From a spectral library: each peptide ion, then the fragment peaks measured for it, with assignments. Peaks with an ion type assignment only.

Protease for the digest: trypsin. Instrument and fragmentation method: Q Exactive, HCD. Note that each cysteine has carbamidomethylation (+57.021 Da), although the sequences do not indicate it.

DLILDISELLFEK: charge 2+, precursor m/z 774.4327
120.081/8 = immonium F
129.102/8 = y1-18
130.087/6 = y1-17
147.113/13 = y1
199.181/13 = int. LI-28
201.124/100 = a2
227.176/8 = int. LI
229.118/83 = b2
258.145/7 = y2-18
276.156/6 = y2
330.165/13 = int. ISE
342.203/44 = b3
423.223/25 = y3
536.308/17 = y4
649.395/7 = y5
865.468/19 = y7
978.546/8 = y8
1093.583/28 = y9
1206.663/20 = y10
Posterior probability: 99%

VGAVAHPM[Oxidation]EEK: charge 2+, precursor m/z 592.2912
129.102/100 = a2
130.086/24 = y1-17
143.118/17 = int. AV-28
147.113/34 = y1
157.097/56 = b2
171.112/7 = int. AV
228.134/83 = b3
258.145/25 = y2-18
276.156/16 = y2
299.171/20 = int. GAVA
507.302/13 = a6
535.300/15 = b6
560.296/12 = precursor-64^2+
585.289/45 = y5-64
631.281/8 = y5-18
649.285/66 = y5
722.345/10 = y6-64
786.346/11 = y6
793.381/15 = y7-64
857.381/21 = y7
956.453/8 = y8
1020.517/10 = y10-64
Posterior probability: 99%

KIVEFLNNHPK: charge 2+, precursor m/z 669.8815
129.103/100 = y1-18
130.087/11 = y1-17
147.113/17 = y1
201.124/5 = int. VE-28
214.192/6 = a2
224.176/8 = b2-18
225.160/5 = b2-17
226.154/6 = y2-18
229.118/4 = int. VE
235.119/4 = int. HP
242.187/7 = b2
244.166/30 = y2
323.244/5 = b3-18
341.255/4 = b3
381.224/7 = y3
592.284/4 = y5-17
609.312/9 = y5
722.391/9 = y6
869.466/16 = y7
998.505/16 = y8
1080.549/6 = y9-17
1095.598/4 = b9
1097.576/29 = y9
1210.657/8 = y10
Posterior probability: 99%

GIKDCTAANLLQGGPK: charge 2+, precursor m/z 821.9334
129.102/100 = y1-18
130.086/11 = y1-17
143.118/18 = a2
147.113/11 = y1
226.120/8 = int. TAA-18
244.129/9 = int. TAA
281.196/6 = b3-18
301.186/6 = y3
358.208/20 = y4
414.234/11 = b4
486.265/11 = y5
599.351/10 = y6
736.878/9 = y14^2+
826.472/13 = y8
897.507/13 = y9
968.554/10 = y10
1229.629/14 = y12
1344.659/13 = y13
Posterior probability: 99%